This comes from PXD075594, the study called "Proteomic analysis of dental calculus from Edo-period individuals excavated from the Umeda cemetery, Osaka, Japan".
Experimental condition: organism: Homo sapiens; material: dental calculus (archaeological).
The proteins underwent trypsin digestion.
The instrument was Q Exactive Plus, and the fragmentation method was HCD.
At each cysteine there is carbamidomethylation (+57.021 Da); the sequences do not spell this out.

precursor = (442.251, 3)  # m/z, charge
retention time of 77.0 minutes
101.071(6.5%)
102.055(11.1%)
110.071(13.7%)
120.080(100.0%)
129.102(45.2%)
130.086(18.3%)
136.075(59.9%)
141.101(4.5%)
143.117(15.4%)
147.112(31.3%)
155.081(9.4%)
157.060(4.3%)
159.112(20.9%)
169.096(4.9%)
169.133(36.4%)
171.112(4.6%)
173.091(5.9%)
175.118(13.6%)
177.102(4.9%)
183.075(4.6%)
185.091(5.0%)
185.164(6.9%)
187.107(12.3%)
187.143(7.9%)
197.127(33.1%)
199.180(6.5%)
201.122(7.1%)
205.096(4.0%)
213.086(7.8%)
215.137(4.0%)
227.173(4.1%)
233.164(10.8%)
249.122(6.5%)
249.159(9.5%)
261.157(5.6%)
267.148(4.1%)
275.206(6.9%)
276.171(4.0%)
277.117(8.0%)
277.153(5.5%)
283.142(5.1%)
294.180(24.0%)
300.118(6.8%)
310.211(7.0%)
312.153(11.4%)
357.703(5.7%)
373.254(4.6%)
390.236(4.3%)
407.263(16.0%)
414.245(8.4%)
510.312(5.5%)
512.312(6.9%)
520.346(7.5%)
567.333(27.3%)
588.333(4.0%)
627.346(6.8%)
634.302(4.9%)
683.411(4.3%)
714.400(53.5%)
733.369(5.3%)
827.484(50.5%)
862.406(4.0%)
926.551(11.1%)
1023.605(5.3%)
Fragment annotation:
y1 175.118
y3 373.254
y4 510.312
y5 567.333
y6 714.400
y6++ 357.703
y7 827.484
y7++ 414.245
y8 926.551
y9 1023.605
b2 187.107
b2-H2O 169.096
a2 159.112
internal SDP 300.118
internal PVI 310.211
internal DPV 312.153
imm. H 110.071
imm. F 120.080
Candidates:
  VSDPVIFGHVVR (firm)
Elemental formula: C61H97N17O16
Calculated mass: 1323.7299 Da
Intensity explained: 42%
Bond coverage: 9 of 11
Residues whose order the peaks leave open: V1-S2